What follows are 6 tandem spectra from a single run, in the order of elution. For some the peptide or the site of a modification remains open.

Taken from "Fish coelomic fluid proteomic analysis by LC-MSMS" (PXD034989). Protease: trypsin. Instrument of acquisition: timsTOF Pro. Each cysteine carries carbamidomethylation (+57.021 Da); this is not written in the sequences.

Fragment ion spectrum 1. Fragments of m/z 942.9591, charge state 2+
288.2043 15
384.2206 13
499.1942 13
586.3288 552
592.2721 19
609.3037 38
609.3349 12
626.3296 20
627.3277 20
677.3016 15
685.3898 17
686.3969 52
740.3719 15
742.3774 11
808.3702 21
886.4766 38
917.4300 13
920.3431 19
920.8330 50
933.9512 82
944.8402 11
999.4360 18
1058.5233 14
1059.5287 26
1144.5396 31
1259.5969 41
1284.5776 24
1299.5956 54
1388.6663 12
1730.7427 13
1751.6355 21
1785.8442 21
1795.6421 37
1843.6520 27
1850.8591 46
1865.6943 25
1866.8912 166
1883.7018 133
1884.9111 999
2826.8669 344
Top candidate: VGINNQNSGDSNVPSNLR
Posterior probability: 0.99
Modifications: none | Formula: C75H125N27O30 | Calculated mass: 1883.9086 Da | Precursor error: -2.6 ppm
Fragment ions: 288.2043 = y2, 384.2206 = b4, 586.3288 = y5, 609.3037 = b6-17, 626.3296 = b6, 685.3898 = y6, 740.3719 = b7, 808.3702 = y15^2, 886.4766 = y8, 933.9512 = precursor-18^2, 999.4360 = b10, 1058.5233 = y10, 1259.5969 = y12, 1299.5956 = b13, 1785.8442 = y17, 1884.9111 = precursor

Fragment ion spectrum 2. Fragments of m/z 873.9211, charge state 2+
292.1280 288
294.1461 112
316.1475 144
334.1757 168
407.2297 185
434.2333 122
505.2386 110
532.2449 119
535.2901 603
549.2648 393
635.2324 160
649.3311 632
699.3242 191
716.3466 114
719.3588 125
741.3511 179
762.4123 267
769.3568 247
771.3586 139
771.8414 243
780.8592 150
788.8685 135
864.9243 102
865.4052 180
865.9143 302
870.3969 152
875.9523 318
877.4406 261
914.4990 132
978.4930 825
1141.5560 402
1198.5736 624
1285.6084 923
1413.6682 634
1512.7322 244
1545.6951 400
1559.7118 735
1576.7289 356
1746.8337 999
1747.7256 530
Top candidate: GIYQSGYTDINGALM(ox)K
Posterior probability: 0.99
Modifications: oxidation on M15 | Formula: C76H119N19O26S | Calculated mass: 1745.8294 Da | Precursor error: -1.0 ppm
Fragment ions: 292.1280 = int. YQ, 294.1461 = y2, 334.1757 = b3, 407.2297 = y3, 532.2449 = b5-17, 535.2901 = y5, 549.2648 = b5, 649.3311 = y6, 741.3511 = a7, 762.4123 = y7, 769.3568 = b7, 788.8685 = y14^2, 864.9243 = precursor-18^2, 865.4052 = precursor-17^2, 865.9143 = precursor-17^2 iso1, 870.3969 = b8, 877.4406 = y8, 914.4990 = y9-64, 978.4930 = y9, 1141.5560 = y10, 1198.5736 = y11, 1285.6084 = y12, 1413.6682 = y13, 1512.7322 = y14-64, 1559.7118 = y14-17, 1576.7289 = y14, 1746.8337 = precursor

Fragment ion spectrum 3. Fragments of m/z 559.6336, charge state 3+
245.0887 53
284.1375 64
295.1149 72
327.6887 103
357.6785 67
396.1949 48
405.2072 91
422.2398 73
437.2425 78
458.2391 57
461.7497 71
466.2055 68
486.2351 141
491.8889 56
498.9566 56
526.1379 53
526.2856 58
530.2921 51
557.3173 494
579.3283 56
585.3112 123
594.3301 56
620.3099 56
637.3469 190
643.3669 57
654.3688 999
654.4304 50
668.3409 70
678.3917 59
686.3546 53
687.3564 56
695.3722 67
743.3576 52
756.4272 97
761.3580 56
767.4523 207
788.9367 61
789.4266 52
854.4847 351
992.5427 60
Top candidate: TPM(ox)QIVHSLPPWVR
Posterior probability: 0.90
Modifications: oxidation on M3 | Formula: C77H121N21O19S | Calculated mass: 1675.8868 Da | Precursor error: -4.7 ppm | Source protein: Inter-alpha-trypsin inhibitor heavy chain 2 (LOC110500126, A0A8C7QZ36) | Location: 656-669
Fragment ions: 284.1375 = int. PW, 327.6887 = y5^2, 486.2351 = int. PM(ox)QI, 557.3173 = y4, 637.3469 = y5-17, 654.3688 = y5, 668.3409 = b6-18, 686.3546 = b6, 767.4523 = y6, 854.4847 = y7

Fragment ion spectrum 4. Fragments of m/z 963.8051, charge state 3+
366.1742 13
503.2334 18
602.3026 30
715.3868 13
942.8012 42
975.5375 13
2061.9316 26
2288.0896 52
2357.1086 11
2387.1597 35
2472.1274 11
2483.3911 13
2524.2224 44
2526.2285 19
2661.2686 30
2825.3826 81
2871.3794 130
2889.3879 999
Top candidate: EVHHVLIFFTDGAFNM(ox)GGRPDDTVAK
Posterior probability: 0.90
Modifications: oxidation on M16 | Formula: C129H193N35O39S | Calculated mass: 2888.3916 Da | Precursor error: +0.7 ppm
Fragment ions: 366.1742 = b3, 503.2334 = b4, 602.3026 = b5, 715.3868 = b6, 975.5375 = b8, 2061.9316 = y19, 2288.0896 = y21, 2357.1086 = b21, 2387.1597 = y22, 2472.1274 = b22, 2524.2224 = y23, 2661.2686 = y24, 2889.3879 = precursor

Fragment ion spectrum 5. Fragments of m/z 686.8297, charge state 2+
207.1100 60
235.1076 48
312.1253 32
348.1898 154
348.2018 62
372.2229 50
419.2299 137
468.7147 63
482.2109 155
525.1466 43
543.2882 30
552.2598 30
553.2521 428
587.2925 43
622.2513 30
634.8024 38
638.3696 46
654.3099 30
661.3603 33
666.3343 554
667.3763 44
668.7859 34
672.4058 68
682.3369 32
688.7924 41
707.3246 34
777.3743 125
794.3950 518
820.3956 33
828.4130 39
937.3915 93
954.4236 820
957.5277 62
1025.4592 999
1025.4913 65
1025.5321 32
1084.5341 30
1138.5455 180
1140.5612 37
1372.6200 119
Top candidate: SFLACQIACFR
Posterior probability: 0.99
Modifications: only the fixed ones | Formula: C60H93N17O16S2 | Calculated mass: 1371.6428 Da | Precursor error: +1.5 ppm | Source protein: Tissue factor pathway inhibitor 2 (LOC100305210, A0A8C7PBF7) | Location: 70-80
Fragment ions: 207.1100 = a2, 235.1076 = b2, 348.1898 = b3, 419.2299 = b4, 482.2109 = y3, 553.2521 = y4, 634.8024 = y10-17^2, 666.3343 = y5, 777.3743 = y6-17, 794.3950 = y6, 820.3956 = b7, 937.3915 = y7-17, 954.4236 = y7, 1025.4592 = y8, 1138.5455 = y9

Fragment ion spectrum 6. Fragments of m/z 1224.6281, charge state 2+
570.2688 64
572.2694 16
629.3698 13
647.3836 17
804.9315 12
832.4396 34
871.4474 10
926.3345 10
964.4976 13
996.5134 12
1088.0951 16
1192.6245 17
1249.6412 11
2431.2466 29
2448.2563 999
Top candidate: GCPAALPLVNIYNTLGM(ox)VGAATTK
Posterior probability: 0.60
Fragment ions: 570.2688 = b6, 629.3698 = y7-18, 647.3836 = y7, 964.4976 = y10, 2448.2563 = precursor